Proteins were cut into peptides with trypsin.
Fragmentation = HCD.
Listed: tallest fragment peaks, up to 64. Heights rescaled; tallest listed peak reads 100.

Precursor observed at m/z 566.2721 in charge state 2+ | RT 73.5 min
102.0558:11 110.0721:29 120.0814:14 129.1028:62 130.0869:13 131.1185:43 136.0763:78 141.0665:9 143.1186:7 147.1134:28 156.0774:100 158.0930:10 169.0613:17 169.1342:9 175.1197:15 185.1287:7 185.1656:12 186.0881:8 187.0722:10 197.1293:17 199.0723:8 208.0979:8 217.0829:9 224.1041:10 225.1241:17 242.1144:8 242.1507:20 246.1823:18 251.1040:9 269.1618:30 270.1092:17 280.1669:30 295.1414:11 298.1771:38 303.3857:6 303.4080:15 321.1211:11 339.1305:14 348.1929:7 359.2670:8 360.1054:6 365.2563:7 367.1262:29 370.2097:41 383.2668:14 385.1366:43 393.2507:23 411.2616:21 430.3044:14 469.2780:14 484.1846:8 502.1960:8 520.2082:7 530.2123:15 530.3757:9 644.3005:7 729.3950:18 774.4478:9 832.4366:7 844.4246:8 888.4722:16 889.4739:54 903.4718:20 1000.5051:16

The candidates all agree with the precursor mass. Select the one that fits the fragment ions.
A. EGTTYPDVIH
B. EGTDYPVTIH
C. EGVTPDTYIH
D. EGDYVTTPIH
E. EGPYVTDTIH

B fits best.

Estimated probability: 0.99
Explained peaks:
y1: 156.0774
y2: 269.1618
y3: 370.2097
y4: 469.2780
y6: 729.3950
y7: 844.4246
b2: 187.0722
b2-H2O: 169.0613
b3-H2O: 270.1092
b4-H2O: 385.1366
a1: 102.0558
int(PVT-H2O): 280.1669
int(PVT): 298.1771
int(PVTI): 411.2616
imm H: 110.0721
imm Y: 136.0763